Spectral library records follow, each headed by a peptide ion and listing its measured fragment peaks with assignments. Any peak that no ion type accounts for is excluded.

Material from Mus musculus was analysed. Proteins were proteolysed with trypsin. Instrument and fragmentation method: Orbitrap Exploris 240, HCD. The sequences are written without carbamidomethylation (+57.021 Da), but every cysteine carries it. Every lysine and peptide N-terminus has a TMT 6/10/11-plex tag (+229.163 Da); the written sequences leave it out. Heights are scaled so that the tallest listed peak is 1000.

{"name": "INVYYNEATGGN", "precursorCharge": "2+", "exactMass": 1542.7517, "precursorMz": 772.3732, "mz": [1125.558, 1097.568, 996.518, 968.524, 882.478, 854.484, 719.417, 691.423, 556.357, 528.363, 457.290, 348.147, 343.249, 315.254, 278.109, 247.100, 244.089, 230.167, 226.079, 216.095, 190.079, 173.053, 159.074, 136.074, 133.059], "intensity": [151, 94, 305, 58, 399, 108, 1000, 152, 737, 279, 435, 66, 164, 115, 90, 86, 113, 644, 79, 125, 174, 152, 102, 759, 394], "ann": ["b7", "a7", "b6", "a6", "b5", "a5", "b4", "a4", "b3", "a3", "b2", "y4", "b1", "a1", "internal YN", "y3", "internal NE", "cleaved tag", "internal NE-H2O", "internal TGG", "y2", "y2-NH3", "internal TG", "imm(Y)", "y1"]}
Conf.: 0.99